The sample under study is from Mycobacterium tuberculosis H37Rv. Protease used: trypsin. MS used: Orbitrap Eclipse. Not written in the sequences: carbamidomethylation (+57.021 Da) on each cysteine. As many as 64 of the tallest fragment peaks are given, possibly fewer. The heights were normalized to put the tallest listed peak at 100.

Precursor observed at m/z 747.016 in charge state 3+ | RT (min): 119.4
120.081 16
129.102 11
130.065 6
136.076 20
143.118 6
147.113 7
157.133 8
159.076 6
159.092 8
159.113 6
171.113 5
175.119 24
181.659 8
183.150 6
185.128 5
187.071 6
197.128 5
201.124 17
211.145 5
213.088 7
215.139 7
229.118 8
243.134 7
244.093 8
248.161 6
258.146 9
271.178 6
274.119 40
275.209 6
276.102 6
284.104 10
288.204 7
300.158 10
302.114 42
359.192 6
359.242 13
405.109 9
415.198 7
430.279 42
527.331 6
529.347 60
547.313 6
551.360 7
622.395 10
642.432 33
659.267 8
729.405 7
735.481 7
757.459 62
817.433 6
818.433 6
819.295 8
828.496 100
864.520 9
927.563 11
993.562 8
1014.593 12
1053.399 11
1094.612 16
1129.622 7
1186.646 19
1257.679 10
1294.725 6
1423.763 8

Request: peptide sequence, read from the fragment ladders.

Precursor: m/z 747.016; charge: 3+; neutral mass: 2238.026 Da.

y series, read from the C-terminus, beginning at water plus a proton (19.018):
y1 175.119: +156.101 = R
y2 288.204: +113.085 = L/I
y3 359.242: +71.038 = A
y4 430.279: +71.037 = A
y5 529.347: +99.068 = V
y6 642.432: +113.085 = L/I
y7 757.459: +115.027 = D
y8 828.496: +71.037 = A
y9 927.563: +99.067 = V
y10 1014.593: +87.030 = S
y11 1129.622: +115.029 = D
y12 1186.646: +57.024 = G
y13 1257.679: +71.033 = A
Step from the final y ion to the whole peptide (MH+): 981.35 = a stretch of undetermined residues

b series, N-terminal end first, starting from the mass of a proton (1.007):
b2 302.114: +301.107 = perhaps D + W (order unknown)
b3 415.198: +113.084 = L/I
b5 659.267: +244.069 = perhaps D + E, or M(+15.99) + P (order unknown)
b6 819.295: +160.028 = C(+57.02)
b8 1053.399: +234.104 = perhaps A + Y, or F + S, or H + P (order unknown)

Joining the ladders at b 819.295 and y 1257.679: 163.07 = Y

From these steps alone: [301.107 Da]L[244.069 Da]CYAGDSVADLVAALR. Leu and Ile weigh the same, so both are written L.

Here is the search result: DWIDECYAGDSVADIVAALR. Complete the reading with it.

- DW: calculated 301.106, observed 301.107
- DE: calculated 244.070, observed 244.069
The whole peptide comes to 2238.026 Da, against 2238.026 measured.

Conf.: secure, 99%
Fragment annotation: y8 = 828.496, y7 = 757.459, y5 = 529.347, y4 = 430.279, b2 = 302.114, a2 = 274.119, y6 = 642.432, y1 = 175.119, imm(Y) = 136.076, y12 = 1186.646, internal-ID-CO = 201.124, y3 = 359.242, y10 = 1014.593, b8 = 1053.399, y9 = 927.563, b2-H2O = 284.104, internal-ADI = 300.158, y13 = 1257.679, internal-SVA = 258.146, internal-DEC = 405.109, imm(W) = 159.092, internal-AGD = 244.093, internal-AL-CO = 157.133, b5 = 659.267, internal-ID = 229.118, b6 = 819.295, b3 = 415.198, y11 = 1129.622, y2 = 288.204, y2-NH3 = 271.178, internal-AD-CO = 159.076, internal-VA-CO = 143.118, internal-AD = 187.071, internal-VA = 171.113, internal-AL = 185.128